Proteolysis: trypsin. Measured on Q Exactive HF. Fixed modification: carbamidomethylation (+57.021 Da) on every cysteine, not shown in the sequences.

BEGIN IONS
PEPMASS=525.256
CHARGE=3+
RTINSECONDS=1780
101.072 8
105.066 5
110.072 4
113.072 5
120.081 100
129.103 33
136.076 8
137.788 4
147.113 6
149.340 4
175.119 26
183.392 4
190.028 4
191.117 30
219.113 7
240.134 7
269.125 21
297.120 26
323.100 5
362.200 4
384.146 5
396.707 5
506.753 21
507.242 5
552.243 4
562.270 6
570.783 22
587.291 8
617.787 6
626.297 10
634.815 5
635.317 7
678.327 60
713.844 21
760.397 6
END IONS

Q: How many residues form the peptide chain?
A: The peptide has 14 residues.

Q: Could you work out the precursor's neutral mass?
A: By the relation M = (m/z − 1.00728) × 3, M is 1572.746 Da.

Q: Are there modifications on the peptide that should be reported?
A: The answer is no.

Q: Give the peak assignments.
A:
175.119: y1 +R
362.200: y6(2+)
506.753: y9(2+) +GMT
570.783: y10(2+) +Q
634.815: y11(2+) +Q
678.327: y12(2+) +S
713.844: y13(2+) +A
219.113: b2 +FA
562.270: b5 +SQQ
635.317: y5-NH3
626.297: y11-NH3(2+)
191.117: a2
101.072: imm Q
120.081: imm F
136.076: imm Y

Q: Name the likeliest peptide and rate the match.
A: FASQQGMTAYGTRR
P(correct): 99%

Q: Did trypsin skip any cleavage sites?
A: 1 missed: after R13.

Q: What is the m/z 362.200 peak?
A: The ion at m/z 362.200 is y6(2+), corresponding to the last 6 residues (AYGTRR), charge 2+.